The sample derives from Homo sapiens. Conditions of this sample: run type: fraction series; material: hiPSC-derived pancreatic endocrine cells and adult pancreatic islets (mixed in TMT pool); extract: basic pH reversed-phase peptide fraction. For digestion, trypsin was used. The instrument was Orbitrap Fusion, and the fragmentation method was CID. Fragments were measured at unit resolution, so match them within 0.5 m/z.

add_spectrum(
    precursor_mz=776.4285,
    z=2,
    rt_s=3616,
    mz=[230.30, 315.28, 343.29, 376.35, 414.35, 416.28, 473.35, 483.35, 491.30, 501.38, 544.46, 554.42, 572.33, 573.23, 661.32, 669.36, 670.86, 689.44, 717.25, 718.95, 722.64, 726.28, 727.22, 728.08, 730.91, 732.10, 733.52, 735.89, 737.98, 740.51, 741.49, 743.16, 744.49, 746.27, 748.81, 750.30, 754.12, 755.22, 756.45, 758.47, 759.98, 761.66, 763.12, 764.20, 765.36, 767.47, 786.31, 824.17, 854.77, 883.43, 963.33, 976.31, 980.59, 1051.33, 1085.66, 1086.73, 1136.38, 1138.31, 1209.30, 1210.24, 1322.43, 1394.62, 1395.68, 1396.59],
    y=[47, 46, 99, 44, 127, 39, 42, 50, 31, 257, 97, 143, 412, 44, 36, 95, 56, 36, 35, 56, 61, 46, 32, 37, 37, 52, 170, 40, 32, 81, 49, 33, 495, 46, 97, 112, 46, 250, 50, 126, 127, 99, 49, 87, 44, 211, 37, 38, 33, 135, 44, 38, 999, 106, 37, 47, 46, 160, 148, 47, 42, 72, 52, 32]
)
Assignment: (tmt)-LASAPPPLC(cam)PSGR (prob. 0.99)
Chemical formula: C65[13C]4H115N18[15N]O19S | Explained intensity: 52% | Bonds covered: 8 of 12 | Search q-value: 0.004 | Source protein: 5'-3' exonuclease PLD3 (PLD3, Q8IV08) | Residues: 292-304 | Protein's organism: Homo sapiens | Measured neutral mass: 1550.842 Da | Cleavage: one end was not made by the enzyme
Fragment matches:
  416.28 y4
  689.44 y6
  786.31 y7
  883.43 y8
  980.59 y9
  1051.33 y10
  1138.31 y11
  1209.30 y12
  343.29 b1
  414.35 b2
  501.38 b3
  572.33 b4
  669.36 b5
  483.35 b3-H2O
  554.42 b4-H2O
  315.28 a1
  473.35 a3
  544.46 a4
  767.47 p-H2O²⁺
  573.23 b4 isotope
  1210.24 y12 isotope